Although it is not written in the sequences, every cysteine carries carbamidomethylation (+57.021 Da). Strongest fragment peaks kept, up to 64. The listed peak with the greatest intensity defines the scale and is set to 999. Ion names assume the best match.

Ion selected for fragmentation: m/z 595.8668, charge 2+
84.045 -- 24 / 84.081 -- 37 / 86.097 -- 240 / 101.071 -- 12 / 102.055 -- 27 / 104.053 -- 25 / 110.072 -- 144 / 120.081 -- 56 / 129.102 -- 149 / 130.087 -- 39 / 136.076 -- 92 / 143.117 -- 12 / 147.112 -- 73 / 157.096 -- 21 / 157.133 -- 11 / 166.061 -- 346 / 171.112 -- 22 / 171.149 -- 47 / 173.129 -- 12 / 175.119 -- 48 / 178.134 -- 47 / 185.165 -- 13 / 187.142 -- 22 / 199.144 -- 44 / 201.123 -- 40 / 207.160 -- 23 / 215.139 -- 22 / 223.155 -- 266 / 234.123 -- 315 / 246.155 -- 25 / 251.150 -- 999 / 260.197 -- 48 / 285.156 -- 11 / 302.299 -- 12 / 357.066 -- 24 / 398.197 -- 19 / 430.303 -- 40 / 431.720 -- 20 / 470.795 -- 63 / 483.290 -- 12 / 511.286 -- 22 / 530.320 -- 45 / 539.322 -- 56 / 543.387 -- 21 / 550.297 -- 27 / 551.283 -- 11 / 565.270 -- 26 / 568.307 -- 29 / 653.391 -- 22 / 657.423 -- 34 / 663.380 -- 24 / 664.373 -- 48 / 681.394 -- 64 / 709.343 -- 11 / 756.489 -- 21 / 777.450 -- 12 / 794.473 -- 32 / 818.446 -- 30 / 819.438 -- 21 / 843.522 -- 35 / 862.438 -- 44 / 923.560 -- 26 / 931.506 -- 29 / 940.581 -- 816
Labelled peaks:
147.112  y1 +K
260.197  y2 +I
430.303  y4 +GI
543.387  y5 +L
657.423  y6 +N
756.489  y7 +V
843.522  y8 +S
940.581  y9 +P
470.795  y9(2+)
539.322  y10(2+) +H
251.150  b2 +LH
818.446  b8
129.102  y1-H2O
130.087  y1-NH3
923.560  y9-NH3
530.320  y10-H2O(2+)
223.155  a2
143.117  internal-LG-CO
171.112  internal-LG
285.156  internal-NLG
511.286  internal-PSVNL
568.307  internal-PSVNLG
84.081  immonium K-NH3
86.097  immonium L/I
110.072  immonium H
Candidates:
#1 LHPSVNLGIIK (50%)
#2 LHPSVNIGIIK (50%)
Observed mass: 1189.719 Da

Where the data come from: The digestion used trypsin.